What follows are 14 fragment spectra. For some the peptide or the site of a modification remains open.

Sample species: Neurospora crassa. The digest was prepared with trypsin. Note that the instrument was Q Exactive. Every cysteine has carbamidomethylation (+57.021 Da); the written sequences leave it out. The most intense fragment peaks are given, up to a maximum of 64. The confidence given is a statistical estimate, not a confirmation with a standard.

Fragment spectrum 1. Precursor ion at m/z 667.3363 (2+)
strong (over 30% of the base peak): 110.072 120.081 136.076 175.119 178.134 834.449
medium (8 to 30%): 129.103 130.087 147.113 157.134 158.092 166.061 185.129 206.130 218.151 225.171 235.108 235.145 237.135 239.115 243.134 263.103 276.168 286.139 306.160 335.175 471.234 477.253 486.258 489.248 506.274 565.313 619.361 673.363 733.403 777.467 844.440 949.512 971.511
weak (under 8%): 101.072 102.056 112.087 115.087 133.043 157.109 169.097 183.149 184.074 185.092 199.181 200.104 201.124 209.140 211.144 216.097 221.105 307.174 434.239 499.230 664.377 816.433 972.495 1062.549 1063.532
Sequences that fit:
1. FDVHTNLPSFR at M+1	0.99
Mods: none
Protein: Vacuolar protein sorting-associated protein 17 (NCU07020, Q7S9B5)
Organism: Neurospora crassa
Interpreted peaks: 110.072 is imm. H, 112.087 is imm. R-17, 120.081 is imm. F, 157.109 is y1-18, 158.092 is y1-17, 175.119 is y1, 183.149 is int(LP-28), 185.092 is int(PS), 209.140 is int(VH-28), 211.144 is int(LP), 216.097 is int(TN), 221.105 is int(HT-18), 235.108 is a2, 237.135 is int(VH), 239.115 is int(HT), 263.103 is b2, 471.234 is a4, 477.253 is y8-18^2+, 486.258 is y8^2+, 489.248 is y4-17, 499.230 is b4, 506.274 is y4, 619.361 is y5, 733.403 is y6, 816.433 is y7-18, 834.449 is y7, 971.511 is y8

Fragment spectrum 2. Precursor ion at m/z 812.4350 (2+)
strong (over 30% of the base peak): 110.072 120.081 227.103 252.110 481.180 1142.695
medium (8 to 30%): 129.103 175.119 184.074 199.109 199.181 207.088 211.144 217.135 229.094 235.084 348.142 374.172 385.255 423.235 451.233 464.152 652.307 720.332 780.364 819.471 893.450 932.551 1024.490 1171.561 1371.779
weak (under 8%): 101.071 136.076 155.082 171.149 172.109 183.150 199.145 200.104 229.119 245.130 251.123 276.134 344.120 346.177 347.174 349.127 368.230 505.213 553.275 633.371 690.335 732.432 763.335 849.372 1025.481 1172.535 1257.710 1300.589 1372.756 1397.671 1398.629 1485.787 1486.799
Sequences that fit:
1. HNNDPLLSVFTPIR at M+1	0.99
Mods: none
Protein: Sulfite reductase [NADPH] subunit beta (cys-4, Q7S8U6)
Organism: Neurospora crassa
Interpreted peaks: 110.072 is imm. H, 120.081 is imm. F, 175.119 is y1, 183.150 is int(PL-28), 199.109 is int(TP), 211.144 is int(PL), 229.094 is int(NN), 235.084 is b2-17, 252.110 is b2, 344.120 is int(NND), 346.177 is int(FTP), 348.142 is b3-18, 349.127 is b3-17, 368.230 is y3-17, 385.255 is y3, 464.152 is b4-17, 481.180 is b4, 633.371 is y5, 732.432 is y6, 819.471 is y7, 932.551 is y8, 1142.695 is y10, 1257.710 is y11, 1371.779 is y12, 1485.787 is y13, 1486.799 is y13 isotope

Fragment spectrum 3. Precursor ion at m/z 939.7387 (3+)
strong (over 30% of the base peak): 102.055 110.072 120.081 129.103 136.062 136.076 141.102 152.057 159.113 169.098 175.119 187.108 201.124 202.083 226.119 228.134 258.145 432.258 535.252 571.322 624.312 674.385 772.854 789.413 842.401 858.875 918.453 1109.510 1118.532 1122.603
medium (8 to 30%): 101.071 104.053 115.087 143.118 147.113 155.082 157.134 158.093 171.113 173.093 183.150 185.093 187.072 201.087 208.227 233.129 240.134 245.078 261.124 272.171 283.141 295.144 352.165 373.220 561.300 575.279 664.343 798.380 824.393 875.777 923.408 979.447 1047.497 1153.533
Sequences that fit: unknown

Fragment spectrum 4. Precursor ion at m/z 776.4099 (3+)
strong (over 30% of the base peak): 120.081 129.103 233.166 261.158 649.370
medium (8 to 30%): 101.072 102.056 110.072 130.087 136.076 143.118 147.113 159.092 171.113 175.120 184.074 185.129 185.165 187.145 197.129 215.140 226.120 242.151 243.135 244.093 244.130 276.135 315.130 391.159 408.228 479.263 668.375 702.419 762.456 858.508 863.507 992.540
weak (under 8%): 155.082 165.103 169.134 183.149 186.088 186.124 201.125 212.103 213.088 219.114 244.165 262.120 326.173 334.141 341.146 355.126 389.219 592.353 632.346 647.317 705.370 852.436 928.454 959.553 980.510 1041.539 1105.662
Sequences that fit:
1. IFQDAGAGKDFALETIGIAFNK at M+1	0.90
Mods: none
Protein: S-adenosyl-L-methionine-dependent methyltransferase (NCU01922, Q7SH84)
Organism: Neurospora crassa
Interpreted peaks: 101.072 is imm. Q, 102.056 is imm. E, 120.081 is imm. F, 129.103 is y1-18, 130.087 is y1-17, 143.118 is int(IG-28), 147.113 is y1, 171.113 is int(IG), 185.129 is int(AL), 186.088 is int(GAG), 186.124 is int(GK), 187.145 is int(TI-28), 197.129 is int(TI-18), 215.140 is int(TI), 219.114 is int(FA), 233.166 is a2, 242.151 is int(GIA), 243.135 is int(LE), 244.093 is int(QD), 244.130 is y2-17, 261.158 is b2, 262.120 is int(FN), 276.135 is int(FQ), 315.130 is int(QDA), 334.141 is int(DFA), 389.219 is b3, 408.228 is y3, 479.263 is y4, 592.353 is y5, 632.346 is y6-17, 649.370 is y6, 762.456 is y7, 863.507 is y8, 992.540 is y9

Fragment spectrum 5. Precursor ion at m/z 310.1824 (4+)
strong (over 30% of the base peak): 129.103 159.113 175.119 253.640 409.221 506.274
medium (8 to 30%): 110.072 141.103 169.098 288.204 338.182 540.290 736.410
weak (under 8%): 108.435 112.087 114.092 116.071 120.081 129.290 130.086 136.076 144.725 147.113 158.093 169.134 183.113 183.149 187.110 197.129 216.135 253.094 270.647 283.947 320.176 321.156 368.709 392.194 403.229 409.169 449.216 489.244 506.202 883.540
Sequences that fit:
1. VSVSKPVHDLR at M+1	0.99
Mods: none
Protein: 7alpha-cephem-methoxylase P8 chain related protein (NCU00847, Q7SD92)
Organism: Neurospora crassa
Interpreted peaks: 110.072 is imm. H, 112.087 is imm. R-17, 158.093 is y1-17, 159.113 is a2, 169.098 is b2-18, 175.119 is y1, 187.110 is b2, 270.647 is y4^2+, 288.204 is y2, 320.176 is y5^2+, 368.709 is y6^2+, 403.229 is y3, 449.216 is int(PVHD), 540.290 is y4, 736.410 is y6

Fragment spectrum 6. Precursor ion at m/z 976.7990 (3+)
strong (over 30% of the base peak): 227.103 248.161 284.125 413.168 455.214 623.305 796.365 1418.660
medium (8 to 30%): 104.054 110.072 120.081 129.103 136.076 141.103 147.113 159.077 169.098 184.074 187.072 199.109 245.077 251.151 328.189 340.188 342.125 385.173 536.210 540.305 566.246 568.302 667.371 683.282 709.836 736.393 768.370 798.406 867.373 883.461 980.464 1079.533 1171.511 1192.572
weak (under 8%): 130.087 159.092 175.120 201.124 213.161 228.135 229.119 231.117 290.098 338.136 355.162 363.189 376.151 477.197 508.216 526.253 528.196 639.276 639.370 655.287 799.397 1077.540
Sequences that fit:
1. DAPADEPELDLVMIPEDGHFLPYDTK at M+1	0.99
Mods: none
Protein: Pru domain-containing protein (NCU02634, V5IQU7)
Organism: Neurospora crassa
Interpreted peaks: 104.054 is imm. M, 110.072 is imm. H, 120.081 is imm. F, 129.103 is y1-18, 130.087 is y1-17, 136.076 is imm. Y, 147.113 is y1, 159.077 is a2, 187.072 is b2, 248.161 is y2, 284.125 is b3, 328.189 is int(DLV), 340.188 is int(PEL), 355.162 is b4, 363.189 is y3, 376.151 is int(PYD), 413.168 is int(PADE), 455.214 is int(PELD), 477.197 is int(PYDT), 526.253 is y4, 536.210 is int(PEDGH), 568.302 is int(PELDL), 623.305 is y5, 667.371 is int(PELDLV), 683.282 is int(PEDGHF), 709.836 is y12^2+, 736.393 is y6, 883.461 is y7, 1077.540 is y9, 1192.572 is y10, 1418.660 is y12

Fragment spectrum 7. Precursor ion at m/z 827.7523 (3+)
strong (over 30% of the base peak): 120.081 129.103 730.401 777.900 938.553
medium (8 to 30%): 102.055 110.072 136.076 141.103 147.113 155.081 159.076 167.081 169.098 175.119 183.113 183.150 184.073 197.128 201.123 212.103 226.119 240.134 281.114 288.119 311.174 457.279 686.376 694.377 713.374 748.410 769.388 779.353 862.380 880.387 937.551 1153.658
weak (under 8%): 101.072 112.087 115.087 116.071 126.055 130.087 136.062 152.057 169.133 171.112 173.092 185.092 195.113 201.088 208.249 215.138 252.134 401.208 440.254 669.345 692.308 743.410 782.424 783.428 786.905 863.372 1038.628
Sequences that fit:
1. ARTTS[Phospho]LSTPPPPNQFSLFPNVK at M+2	0.15
2. ARTTSLST[Phospho]PPPPNQFSLFPNVK at M+2	0.15
3. ARTT[Phospho]SLSTPPPPNQFSLFPNVK at M+2	0.10
4. ART[Phospho]TSLSTPPPPNQFSLFPNVK at M+2	0.10
Too few site-determining ions to place the modification firmly.
Interpreted peaks, assuming the first: 101.072 is imm. Q, 112.087 is imm. R-17, 120.081 is imm. F, 129.103 is y1-18, 130.087 is y1-17, 147.113 is y1, 311.174 is int(PNV), 440.254 is y4-17, 457.279 is y4, 692.308 is b6-18, 694.377 is y12^2+, 779.353 is b7-18, 782.424 is y14-18^2+, 880.387 is b8-18

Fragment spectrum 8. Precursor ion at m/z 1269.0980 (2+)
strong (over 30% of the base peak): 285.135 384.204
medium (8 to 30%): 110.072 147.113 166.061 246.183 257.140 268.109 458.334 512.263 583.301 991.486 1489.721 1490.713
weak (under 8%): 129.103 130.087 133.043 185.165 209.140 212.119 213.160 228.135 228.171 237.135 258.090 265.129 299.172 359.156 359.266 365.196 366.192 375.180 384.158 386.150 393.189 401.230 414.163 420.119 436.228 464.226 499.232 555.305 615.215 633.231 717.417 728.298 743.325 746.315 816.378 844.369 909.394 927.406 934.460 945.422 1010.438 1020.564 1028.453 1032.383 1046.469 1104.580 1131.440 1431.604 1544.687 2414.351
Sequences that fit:
1. FHVQACTTTPCQLGGCGSDVIVK at M+2	0.99
Mods: only the fixed ones
Protein: NADH-ubiquinone oxidoreductase 24 kDa subunit, mitochondrial (nuo-24, P40915)
Organism: Neurospora crassa
Interpreted peaks: 110.072 is imm. H, 129.103 is y1-18, 130.087 is y1-17, 133.043 is imm. C(cam), 147.113 is y1, 185.165 is int(VI-28), 209.140 is int(HV-28), 213.160 is int(VI), 228.135 is int(VQ), 228.171 is y2-18, 237.135 is int(HV), 246.183 is y2, 257.140 is a2, 258.090 is int(PC), 285.135 is b2, 299.172 is int(VQA), 359.156 is int(GSDV), 359.266 is y3, 365.196 is int(HVQ), 366.192 is b3-18, 384.204 is b3, 386.150 is int(PCQ), 420.119 is int(CGSD), 436.228 is int(HVQA), 458.334 is y4, 499.232 is int(PCQL), 512.263 is b4, 555.305 is a5, 583.301 is b5, 717.417 is y7, 743.325 is b6, 816.378 is a7, 844.369 is b7, 927.406 is b8-18, 934.460 is y9, 945.422 is b8, 991.486 is y10, 1028.453 is b9-18, 1046.469 is b9, 1104.580 is y11, 1431.604 is b12, 1489.721 is y14, 1490.713 is y14 isotope, 1544.687 is b13

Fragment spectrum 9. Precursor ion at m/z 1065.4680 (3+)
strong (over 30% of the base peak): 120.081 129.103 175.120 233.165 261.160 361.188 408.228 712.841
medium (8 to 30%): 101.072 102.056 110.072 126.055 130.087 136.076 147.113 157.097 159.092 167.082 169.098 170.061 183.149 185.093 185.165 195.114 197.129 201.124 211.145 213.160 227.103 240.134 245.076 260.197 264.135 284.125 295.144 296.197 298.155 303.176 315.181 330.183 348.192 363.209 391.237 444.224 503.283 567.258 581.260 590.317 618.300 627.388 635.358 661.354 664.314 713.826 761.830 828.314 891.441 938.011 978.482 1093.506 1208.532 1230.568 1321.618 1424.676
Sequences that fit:
1. WKELFADDEEDTLS[Phospho]LLDDSTEASNEIK at M+1	0.60
2. WKELFADDEEDT[Phospho]LSLLDDSTEASNEIK at M+1	0.30
Too few site-determining ions to place the modification firmly.
Protein: COPII coat assembly protein sec16 (sec16, Q9HEC9)
Organism: Neurospora crassa
Interpreted peaks, assuming the first: 102.056 is imm. E, 120.081 is imm. F, 129.103 is y1-18, 130.087 is y1-17, 147.113 is y1, 159.092 is imm. W, 260.197 is y2, 298.155 is b2-17, 315.181 is b2, 444.224 is b3, 503.283 is y4, 590.317 is y5, 661.354 is y6, 891.441 is y8, 978.482 is y9, 1093.506 is y10, 1208.532 is y11, 1321.618 is y12

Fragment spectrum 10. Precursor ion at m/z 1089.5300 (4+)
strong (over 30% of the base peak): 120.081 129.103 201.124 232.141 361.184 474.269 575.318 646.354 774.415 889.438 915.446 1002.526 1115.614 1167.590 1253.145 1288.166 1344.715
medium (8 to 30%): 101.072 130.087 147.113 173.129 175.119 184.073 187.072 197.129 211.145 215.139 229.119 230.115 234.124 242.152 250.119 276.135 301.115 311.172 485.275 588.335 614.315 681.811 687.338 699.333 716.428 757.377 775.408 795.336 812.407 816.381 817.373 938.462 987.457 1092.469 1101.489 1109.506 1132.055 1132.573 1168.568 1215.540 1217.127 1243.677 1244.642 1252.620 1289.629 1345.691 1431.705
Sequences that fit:
1. DIKQESDVGENFQSTVAAVASTAQHTASETYEQLKEQLAK at M+3	0.65
2. DIKQESDVGENFQ[Deamidated]STVAAVASTAQHTASETYEQLKEQLAK at M+2	0.20
A deamidated peptide is hard to tell from a heavier isotope of the unmodified one.
Protein: MSP domain-containing protein (NCU08956, Q1K6L0)
Organism: Neurospora crassa
Interpreted peaks, assuming the first: 101.072 is imm. Q, 120.081 is imm. F, 129.103 is y1-18, 130.087 is y1-17, 147.113 is y1, 201.124 is a2, 229.119 is b2, 242.152 is int(VAA), 301.115 is int(GEN), 485.275 is b4, 588.335 is y5, 614.315 is b5, 681.811 is b12^2+, 716.428 is y6, 816.381 is b7, 915.446 is b8, 938.462 is y16^2+, 1101.489 is b10, 1132.055 is y20^2+, 1167.590 is y21^2+, 1215.540 is b11, 1217.127 is y22^2+, 1252.620 is y23^2+, 1288.166 is y24^2+, 1431.705 is y27^2+

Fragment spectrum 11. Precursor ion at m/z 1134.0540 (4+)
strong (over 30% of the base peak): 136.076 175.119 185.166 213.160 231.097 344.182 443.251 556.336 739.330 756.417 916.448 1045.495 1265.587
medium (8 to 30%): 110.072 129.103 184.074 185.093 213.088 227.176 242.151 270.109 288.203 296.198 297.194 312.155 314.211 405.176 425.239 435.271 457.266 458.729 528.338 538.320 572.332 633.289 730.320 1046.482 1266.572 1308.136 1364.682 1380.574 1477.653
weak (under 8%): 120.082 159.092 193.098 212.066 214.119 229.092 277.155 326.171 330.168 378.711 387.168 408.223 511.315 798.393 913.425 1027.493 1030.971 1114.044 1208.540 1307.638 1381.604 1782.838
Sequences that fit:
1. IVTEILPAKEWWDAEQYHQLYLVNNPDGYECPSHFLR at M+2	0.50
2. IVTEILPAKEWWDAEQYHQ[Deamidated]LYLVNNPDGYECPSHFLR at M+1	0.15
3. IVTEILPAKEWWDAEQ[Deamidated]YHQLYLVNNPDGYECPSHFLR at M+1	0.15
4. IVTEILPAKEWWDAEQYHQLYLVNN[Deamidated]PDGYECPSHFLR at M+1	0.05
A deamidated peptide is hard to tell from a heavier isotope of the unmodified one.
Protein: peptide-methionine (S)-S-oxide reductase (NCU10029, Q7S0E9)
Organism: Neurospora crassa
Interpreted peaks, assuming the first: 110.072 is imm. H, 120.082 is imm. F, 136.076 is imm. Y, 159.092 is imm. W, 175.119 is y1, 185.093 is int(PS), 185.166 is a2, 213.088 is int(PD), 213.160 is b2, 214.119 is int(VN), 227.176 is int(IL), 229.092 is int(NN), 231.097 is int(TE), 242.151 is int(QL), 270.109 is int(PDG), 277.155 is int(LY), 288.203 is y2, 296.198 is b3-18, 297.194 is int(PAK), 312.155 is int(VTE-18), 314.211 is b3, 326.171 is int(TEI-18), 330.168 is int(VTE), 344.182 is int(TEI), 378.711 is y6^2+, 425.239 is b4-18, 435.271 is y3, 443.251 is b4, 457.266 is int(TEIL), 458.729 is y7^2+, 528.338 is a5, 538.320 is b5-18, 556.336 is b5, 572.332 is y4, 633.289 is y10^2+, 730.320 is y12-18^2+, 739.330 is y12^2+, 756.417 is y6, 798.393 is int(PAKEWW), 916.448 is y7, 1045.495 is y8, 1208.540 is y9, 1265.587 is y10, 1307.638 is b21^2+, 1308.136 is b21^2+ isotope, 1477.653 is y12

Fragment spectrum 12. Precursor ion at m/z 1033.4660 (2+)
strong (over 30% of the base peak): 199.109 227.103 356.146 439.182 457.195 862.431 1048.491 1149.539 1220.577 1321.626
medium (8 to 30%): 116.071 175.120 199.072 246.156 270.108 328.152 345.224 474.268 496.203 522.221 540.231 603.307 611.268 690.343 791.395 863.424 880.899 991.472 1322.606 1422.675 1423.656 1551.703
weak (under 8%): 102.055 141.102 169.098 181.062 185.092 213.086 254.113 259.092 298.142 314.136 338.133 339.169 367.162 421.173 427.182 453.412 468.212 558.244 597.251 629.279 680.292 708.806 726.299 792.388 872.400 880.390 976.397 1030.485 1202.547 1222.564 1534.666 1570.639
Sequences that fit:
1. ESAPEETTATGEATSEEVAR at M+1	0.99
Mods: none
Protein: AMP-activated protein kinase glycogen-binding domain-containing protein (NCU06247, Q7SBR0)
Organism: Neurospora crassa
Interpreted peaks: 102.055 is a1, 141.102 is int(AP-28), 169.098 is int(AP), 175.120 is y1, 199.072 is b2-18, 199.109 is int(PE-28), 227.103 is int(PE), 246.156 is y2, 259.092 is int(EE), 270.108 is b3-18, 298.142 is int(APE), 338.133 is int(PEE-18), 345.224 is y3, 356.146 is int(PEE), 367.162 is b4-18, 427.182 is int(APEE), 457.195 is int(PEET), 474.268 is y4, 496.203 is b5-18, 558.244 is int(PEETT), 603.307 is y5, 629.279 is int(PEETTA), 690.343 is y6, 726.299 is b7-18, 791.395 is y7, 862.431 is y8, 880.899 is y17-17^2+, 991.472 is y9, 1030.485 is y10-18, 1048.491 is y10, 1149.539 is y11, 1220.577 is y12, 1321.626 is y13, 1422.675 is y14, 1551.703 is y15

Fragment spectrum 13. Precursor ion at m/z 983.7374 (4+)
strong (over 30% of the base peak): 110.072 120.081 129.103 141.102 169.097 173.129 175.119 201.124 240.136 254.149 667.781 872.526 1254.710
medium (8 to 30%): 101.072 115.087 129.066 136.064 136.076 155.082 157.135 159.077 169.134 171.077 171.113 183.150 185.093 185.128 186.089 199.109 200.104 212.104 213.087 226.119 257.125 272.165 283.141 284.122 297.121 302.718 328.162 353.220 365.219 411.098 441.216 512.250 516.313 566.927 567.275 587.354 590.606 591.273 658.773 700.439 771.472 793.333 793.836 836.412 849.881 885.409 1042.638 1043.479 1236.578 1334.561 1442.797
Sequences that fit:
1. RTAS[Phospho]NSVDHASQPPGIASSSAVSSLSTPDAVTALAEVLR at M+2	0.40
2. RT[Phospho]ASNSVDHASQPPGIASSSAVSSLSTPDAVTALAEVLR at M+2	0.25
3. RTASNS[Phospho]VDHASQPPGIASSSAVSSLSTPDAVTALAEVLR at M+2	0.25
Too few site-determining ions to place the modification firmly.
Protein: Myb/SANT-like domain-containing protein (NCU04954, Q7S3R3)
Organism: Neurospora crassa
Interpreted peaks, assuming the first: 101.072 is imm. Q, 110.072 is imm. H, 175.119 is y1, 365.219 is int(PPGI), 512.250 is b5-98, 516.313 is y4, 566.927 is b16^3+, 587.354 is y5, 590.606 is b17^3+, 658.773 is b12-18^2+, 667.781 is b12^2+, 700.439 is y6, 771.472 is y7, 793.333 is b15^2+, 793.836 is b15^2+ isotope, 836.412 is b17-98^2+, 849.881 is b16^2+, 872.526 is y8, 885.409 is b17^2+, 1042.638 is y10, 1236.578 is b12-98, 1254.710 is y12, 1334.561 is b12, 1442.797 is y14

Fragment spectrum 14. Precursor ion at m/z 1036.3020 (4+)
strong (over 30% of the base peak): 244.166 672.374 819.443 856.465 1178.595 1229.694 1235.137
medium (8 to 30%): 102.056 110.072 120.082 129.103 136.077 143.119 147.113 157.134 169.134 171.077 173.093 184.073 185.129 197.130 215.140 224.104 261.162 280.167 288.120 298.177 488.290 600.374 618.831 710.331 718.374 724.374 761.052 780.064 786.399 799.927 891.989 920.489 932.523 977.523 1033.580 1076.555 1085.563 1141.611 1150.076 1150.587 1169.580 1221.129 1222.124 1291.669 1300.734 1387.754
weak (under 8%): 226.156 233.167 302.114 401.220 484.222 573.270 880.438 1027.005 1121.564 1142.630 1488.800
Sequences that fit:
1. DWTVAHGLTVRPPPAIAGNDTEGILATSAPVTLFPSPFPK at M+1	0.99
Mods: none
Protein: Glutathione synthetase (NCU06191, U9WGH7)
Organism: Neurospora crassa
Interpreted peaks: 102.056 is imm. E, 110.072 is imm. H, 120.082 is imm. F, 129.103 is y1-18, 147.113 is y1, 157.134 is int(AI-28), 169.134 is int(PV-28), 173.093 is int(AT), 185.129 is int(AI), 197.130 is int(PV), 215.140 is int(LT), 226.156 is y2-18, 233.167 is int(LF-28), 244.166 is y2, 261.162 is int(LF), 280.167 is int(PVT-18), 288.120 is int(TEG), 298.177 is int(PVT), 302.114 is b2, 401.220 is y7-18^2+, 484.222 is b4-18, 488.290 is y4, 573.270 is b5, 618.831 is b11^2+, 672.374 is y6, 710.331 is b6, 799.927 is b15^2+, 819.443 is y7, 856.465 is b16^2+, 880.438 is b8, 891.989 is b17^2+, 920.489 is b18^2+, 932.523 is y8, 977.523 is b19^2+, 1033.580 is y9, 1076.555 is b21-18^2+, 1085.563 is b21^2+, 1150.076 is b22^2+, 1150.587 is b22^2+ isotope, 1169.580 is b23-18^2+, 1178.595 is b23^2+, 1229.694 is y11, 1235.137 is b24^2+, 1291.669 is b25^2+, 1300.734 is y12, 1387.754 is y13, 1488.800 is y14